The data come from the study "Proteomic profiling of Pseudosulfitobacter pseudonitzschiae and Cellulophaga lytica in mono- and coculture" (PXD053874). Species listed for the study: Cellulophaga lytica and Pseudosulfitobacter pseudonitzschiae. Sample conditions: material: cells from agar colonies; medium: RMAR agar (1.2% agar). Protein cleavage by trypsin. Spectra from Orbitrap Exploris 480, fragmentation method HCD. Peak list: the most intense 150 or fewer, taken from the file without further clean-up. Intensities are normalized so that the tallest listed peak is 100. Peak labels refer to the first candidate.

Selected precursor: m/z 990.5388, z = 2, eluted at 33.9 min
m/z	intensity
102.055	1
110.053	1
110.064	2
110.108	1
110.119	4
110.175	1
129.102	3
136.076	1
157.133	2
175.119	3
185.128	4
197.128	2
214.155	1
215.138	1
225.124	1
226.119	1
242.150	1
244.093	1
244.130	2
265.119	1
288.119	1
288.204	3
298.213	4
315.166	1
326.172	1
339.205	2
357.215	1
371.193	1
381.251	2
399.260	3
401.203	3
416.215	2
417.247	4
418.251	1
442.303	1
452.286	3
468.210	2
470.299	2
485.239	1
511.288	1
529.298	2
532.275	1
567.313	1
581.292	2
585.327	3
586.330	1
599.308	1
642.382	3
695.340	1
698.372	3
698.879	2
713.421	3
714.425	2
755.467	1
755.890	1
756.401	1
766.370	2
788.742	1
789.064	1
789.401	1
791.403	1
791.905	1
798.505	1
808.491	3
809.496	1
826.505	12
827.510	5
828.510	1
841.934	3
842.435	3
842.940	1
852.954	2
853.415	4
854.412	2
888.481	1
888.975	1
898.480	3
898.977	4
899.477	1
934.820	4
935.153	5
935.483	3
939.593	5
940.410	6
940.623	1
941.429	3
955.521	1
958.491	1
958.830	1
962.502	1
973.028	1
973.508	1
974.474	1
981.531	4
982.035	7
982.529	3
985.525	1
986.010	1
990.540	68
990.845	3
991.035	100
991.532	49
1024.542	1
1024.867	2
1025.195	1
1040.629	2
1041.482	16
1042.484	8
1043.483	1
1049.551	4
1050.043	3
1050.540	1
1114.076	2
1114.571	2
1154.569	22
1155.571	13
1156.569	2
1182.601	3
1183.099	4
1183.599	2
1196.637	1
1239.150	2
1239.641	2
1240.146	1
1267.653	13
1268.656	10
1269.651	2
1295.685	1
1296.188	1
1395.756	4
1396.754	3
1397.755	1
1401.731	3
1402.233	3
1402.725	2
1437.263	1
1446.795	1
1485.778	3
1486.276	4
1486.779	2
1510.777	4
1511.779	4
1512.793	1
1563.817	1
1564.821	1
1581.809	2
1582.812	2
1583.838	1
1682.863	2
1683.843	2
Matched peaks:
- imm(E), 102.055
- imm(Y), 136.076
- a(2), 157.133
- y(1), 175.119
- b(2), 185.128
- int. LT-H2O, 197.128
- int. LT, 215.138
- int. DK, 244.130
- int. TAD, 288.119
- y(2), 288.204
- b(3), 298.213
- int. ADK, 315.166
- int. DKI, 357.215
- b(4)-H2O, 381.251
- b(4), 399.260
- int. LTAD, 401.203
- int. TADK, 416.215
- y(3), 417.247
- y(3)+i, 418.251
- a(5), 442.303
- b(5)-H2O, 452.286
- b(5), 470.299
- y(4), 532.275
- b(6)-H2O, 567.313
- b(6), 585.327
- b(6)+i, 586.330
- y(5), 695.340
- y(12)²⁺, 698.372
- y(12)²⁺+i, 698.879
- b(7), 713.421
- b(7)+i, 714.425
- y(13)²⁺, 755.890
- y(6), 766.370
- y(14)²⁺, 791.403
- y(14)²⁺+i, 791.905
- a(8), 798.505
- b(8)-H2O, 808.491
- b(8)-H2O+i, 809.496
- b(8), 826.505
- b(8)+i, 827.510
- b(8)+2i, 828.510
- y(15)²⁺, 841.934
- y(15)²⁺+i, 842.435
- y(15)²⁺+2i, 842.940
- y(7), 853.415
- y(7)+i, 854.412
- y(16)²⁺, 898.480
- y(16)²⁺+i, 898.977
- y(16)²⁺+2i, 899.477
- b(9), 939.593
- precursor-H2O²⁺, 981.531
- precursor-NH3²⁺, 982.035
- precursor-NH3²⁺+i, 982.529
- precursor²⁺, 990.540
- precursor²⁺+i, 991.035
- precursor²⁺+2i, 991.532
- b(10), 1040.629
- y(9), 1041.482
- y(9)+i, 1042.484
- y(9)+2i, 1043.483
- y(10), 1154.569
- y(10)+i, 1155.571
- y(10)+2i, 1156.569
- y(11), 1267.653
- y(11)+i, 1268.656
- y(11)+2i, 1269.651
- y(12), 1395.756
- y(12)+i, 1396.754
- y(12)+2i, 1397.755
- y(13), 1510.777
- y(13)+i, 1511.779
- y(13)+2i, 1512.793
- b(15), 1563.817
- b(15)+i, 1564.821
- y(14), 1581.809
- y(14)+i, 1582.812
- y(15), 1682.863
Candidate: ALLTADKIITSSAYDELR
Probability: 0.99
PTMs: none | Molecular formula: C87H146N22O30 | Calculated monoisotopic mass: 1979.0575 Da | Mass error: +2.8 ppm | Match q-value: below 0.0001 | Measured neutral mass: 1979.063 Da | Residues the ladder does not order: A1-L2